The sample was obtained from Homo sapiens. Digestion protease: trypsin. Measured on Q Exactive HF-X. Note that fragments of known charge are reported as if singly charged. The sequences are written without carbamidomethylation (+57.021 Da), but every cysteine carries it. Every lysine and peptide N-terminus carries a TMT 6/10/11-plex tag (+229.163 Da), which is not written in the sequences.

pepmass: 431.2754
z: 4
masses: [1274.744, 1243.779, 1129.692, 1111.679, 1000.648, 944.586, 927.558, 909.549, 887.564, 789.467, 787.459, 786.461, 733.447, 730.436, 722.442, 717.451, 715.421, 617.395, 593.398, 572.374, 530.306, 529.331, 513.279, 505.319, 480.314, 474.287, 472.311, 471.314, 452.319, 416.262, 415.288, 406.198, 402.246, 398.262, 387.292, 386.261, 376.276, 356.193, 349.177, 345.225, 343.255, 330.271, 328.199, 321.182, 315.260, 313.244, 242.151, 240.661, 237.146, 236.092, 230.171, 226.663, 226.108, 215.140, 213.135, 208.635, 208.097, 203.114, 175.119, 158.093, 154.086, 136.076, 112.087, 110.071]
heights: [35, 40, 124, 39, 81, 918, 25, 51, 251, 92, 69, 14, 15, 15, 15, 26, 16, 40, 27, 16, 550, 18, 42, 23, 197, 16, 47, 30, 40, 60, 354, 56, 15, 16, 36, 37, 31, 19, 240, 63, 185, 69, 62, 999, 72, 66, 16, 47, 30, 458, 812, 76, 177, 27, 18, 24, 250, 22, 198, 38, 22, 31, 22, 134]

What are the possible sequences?
IHLEIKQLNR (confidence 0.99)

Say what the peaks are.
tag ion 230.17
y4 530.31
y5 887.56
y1 175.12
b2 480.31
b1 343.26
imm. H 110.07
y7 1129.69
y6 1000.65
a1 315.26
b2^2 240.66
y4-NH3 513.28
a2 452.32
y7-H2O 1111.68
y1-NH3 158.09
b3 593.40
imm. R-NH3 112.09
int. QLN 356.19
b6^3 398.26
b4 722.44
y3 402.25

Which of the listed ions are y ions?
y1, y3, y4, y5, y6 and y7.

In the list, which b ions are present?
b1, b2, b3, b4 and b6.